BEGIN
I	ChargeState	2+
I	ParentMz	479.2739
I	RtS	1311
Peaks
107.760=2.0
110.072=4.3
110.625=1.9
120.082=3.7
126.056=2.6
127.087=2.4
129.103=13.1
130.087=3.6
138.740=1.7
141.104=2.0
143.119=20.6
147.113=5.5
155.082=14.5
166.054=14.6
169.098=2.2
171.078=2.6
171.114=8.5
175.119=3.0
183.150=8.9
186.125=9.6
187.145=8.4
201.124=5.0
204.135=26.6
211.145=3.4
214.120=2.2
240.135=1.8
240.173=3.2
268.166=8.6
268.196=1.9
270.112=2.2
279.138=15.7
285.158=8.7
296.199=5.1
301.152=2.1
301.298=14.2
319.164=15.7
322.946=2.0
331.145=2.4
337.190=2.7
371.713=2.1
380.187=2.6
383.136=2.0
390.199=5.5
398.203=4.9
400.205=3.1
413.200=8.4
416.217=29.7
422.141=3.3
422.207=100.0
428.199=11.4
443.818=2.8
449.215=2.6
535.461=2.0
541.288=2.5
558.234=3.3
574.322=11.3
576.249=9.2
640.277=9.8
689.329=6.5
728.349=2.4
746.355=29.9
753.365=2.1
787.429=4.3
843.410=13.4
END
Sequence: GINVALAN(deam)GK
Certainty: very strong
PTMs: deamidation on N8
Elemental formula: C41H72N12O14
Theoretical neutral mass: 956.5291 Da
Precursor mass error: +4.3 ppm
Protein match: Protein FAM3C (FAM3C, Q92520)
Residues: 103-112
Taxon: Homo sapiens
Marked peaks:
| m/z | ion |
|---|---|
| 129.10 | y1-H2O |
| 130.09 | y1-NH3 |
| 143.12 | a2 |
| 147.11 | y1 |
| 171.11 | b2 |
| 186.13 | y2-H2O |
| 204.14 | y2 |
| 285.16 | b3 |
| 301.15 | y3-H2O |
| 319.16 | y3 |
| 390.20 | y4 |
| 574.32 | y6 |
| 787.43 | y8 |

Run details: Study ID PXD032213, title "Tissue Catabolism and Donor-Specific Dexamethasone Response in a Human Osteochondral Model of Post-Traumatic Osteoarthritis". This one is from Homo sapiens. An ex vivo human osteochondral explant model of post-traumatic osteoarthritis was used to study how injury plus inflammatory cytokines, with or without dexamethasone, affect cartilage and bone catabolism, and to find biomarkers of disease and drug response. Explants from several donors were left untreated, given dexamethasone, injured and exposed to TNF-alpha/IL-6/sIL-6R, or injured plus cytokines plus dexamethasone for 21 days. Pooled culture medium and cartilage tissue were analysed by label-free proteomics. Sample details: material: explant culture medium; clinical group: normal (Collins grade 0-1); treatment: no treatment; time: pooled medium days 3-21; medium: low-glucose phenol red-free DMEM. The protease here was trypsin. Fragmentation was carried out by HCD, with Q Exactive HF-X as the instrument.